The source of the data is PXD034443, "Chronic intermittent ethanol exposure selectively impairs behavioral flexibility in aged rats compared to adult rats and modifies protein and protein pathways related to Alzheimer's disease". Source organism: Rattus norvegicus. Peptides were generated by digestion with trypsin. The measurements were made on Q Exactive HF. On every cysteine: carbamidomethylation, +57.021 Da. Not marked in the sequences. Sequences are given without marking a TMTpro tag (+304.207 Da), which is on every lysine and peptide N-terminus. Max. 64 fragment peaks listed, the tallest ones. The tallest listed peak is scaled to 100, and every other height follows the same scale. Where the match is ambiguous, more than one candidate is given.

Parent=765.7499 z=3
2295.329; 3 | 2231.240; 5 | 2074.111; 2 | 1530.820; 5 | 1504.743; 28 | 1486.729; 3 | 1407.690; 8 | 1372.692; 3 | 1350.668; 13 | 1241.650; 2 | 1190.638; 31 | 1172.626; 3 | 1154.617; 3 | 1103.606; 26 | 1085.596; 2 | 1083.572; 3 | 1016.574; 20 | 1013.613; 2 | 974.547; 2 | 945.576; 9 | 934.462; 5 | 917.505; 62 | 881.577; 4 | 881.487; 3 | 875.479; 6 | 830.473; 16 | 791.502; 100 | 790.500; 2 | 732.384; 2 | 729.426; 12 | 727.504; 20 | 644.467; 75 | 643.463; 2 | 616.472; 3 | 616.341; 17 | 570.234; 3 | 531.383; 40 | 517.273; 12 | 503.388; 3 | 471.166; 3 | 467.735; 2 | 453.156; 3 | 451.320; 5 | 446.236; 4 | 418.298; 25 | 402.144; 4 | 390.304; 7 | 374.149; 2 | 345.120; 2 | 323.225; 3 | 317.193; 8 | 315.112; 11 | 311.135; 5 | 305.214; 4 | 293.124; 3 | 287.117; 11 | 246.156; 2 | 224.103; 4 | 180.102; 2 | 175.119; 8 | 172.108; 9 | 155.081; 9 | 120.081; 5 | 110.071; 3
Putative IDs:
  IILM(ox)PGCSSVSTLVAEAAR (confidence 99%)
Modifications: oxidation on M4; Elemental formula: C92[13C]7H172N24[15N]2O31S2; Intensity explained: 84%; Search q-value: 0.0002; Measured neutral mass: 2294.228 Da; Order taken from the database: none
Interpreted peaks:
175.12 → y_1
246.16 → y_2
317.19 → y_3
446.24 → y_4
517.27 → y_5
616.34 → y_6
729.43 → y_7
830.47 → y_8
917.51 → y_9
1016.57 → y_10
1103.61 → y_11
1190.64 → y_12
1350.67 → y_13
1407.69 → y_14
1504.74 → y_15
418.30 → b_1
531.38 → b_2
644.47 → b_3
791.50 → b_4
945.58 → b_6
1085.60 → y_11-H2O
1172.63 → y_12-H2O
1486.73 → y_15-H2O
727.50 → b_4-CH4SO
881.58 → b_6-CH4SO
390.30 → a_1
503.39 → a_2
616.47 → a_3
155.08 → internal PG
315.11 → internal PGC
402.14 → internal PGCS
305.21 → intact tag